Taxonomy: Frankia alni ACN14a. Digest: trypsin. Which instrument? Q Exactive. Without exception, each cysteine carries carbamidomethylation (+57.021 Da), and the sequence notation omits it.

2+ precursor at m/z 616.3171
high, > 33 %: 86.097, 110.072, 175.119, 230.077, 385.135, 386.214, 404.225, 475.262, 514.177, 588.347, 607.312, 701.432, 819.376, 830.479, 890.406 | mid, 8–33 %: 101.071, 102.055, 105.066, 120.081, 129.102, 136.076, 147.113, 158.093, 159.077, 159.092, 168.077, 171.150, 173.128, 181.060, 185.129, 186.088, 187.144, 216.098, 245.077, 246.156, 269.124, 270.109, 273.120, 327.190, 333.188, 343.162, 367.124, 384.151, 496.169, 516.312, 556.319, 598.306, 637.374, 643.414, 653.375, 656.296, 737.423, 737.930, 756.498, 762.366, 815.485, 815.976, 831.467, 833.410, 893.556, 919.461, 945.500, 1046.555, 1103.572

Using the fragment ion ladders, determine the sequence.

The precursor appears at m/z 616.3171 with charge 2+; its neutral mass is 1230.620 Da.

y ladder, read from the C-terminal end, beginning with water plus a proton (19.018):
y1 175.119: +156.101 = R
y2 246.156: +71.037 = A
y3 333.188: +87.032 = S
y4 404.225: +71.037 = A
y5 475.262: +71.037 = A
y6 588.347: +113.085 = L/I
y7 701.432: +113.085 = L/I
y8 830.479: +129.047 = E
y9 945.500: +115.021 = D
y10 1046.555: +101.055 = T
y11 1103.572: +57.017 = G
From: last y ion; to: whole peptide (MH+); difference: 128.05 = Q

The peptide that matches is QGTDELLAASAR, with a calculated mass of 1230.620 Da. The mass differences alone cannot distinguish L from I.

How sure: firm
What each peak is: y1 at 175.119; y2 at 246.156; y3 at 333.188; y4 at 404.225; y5 at 475.262; y6 at 588.347; y7 at 701.432; y8 at 830.479; y9 at 945.500; y10 at 1046.555; y11 at 1103.572; b2 at 186.088; y4-H2O at 386.214; b2-H2O at 168.077; b3-H2O at 269.124; b3-NH3 at 270.109; b4-H2O at 384.151; b4-NH3 at 385.135; b5-NH3 at 514.177; a1 at 101.071; a2 at 158.093; prec-H2O++ at 607.312; GT internal at 159.077; LA internal at 185.129; DE internal at 245.077; immonium L/I at 86.097; immonium E at 102.055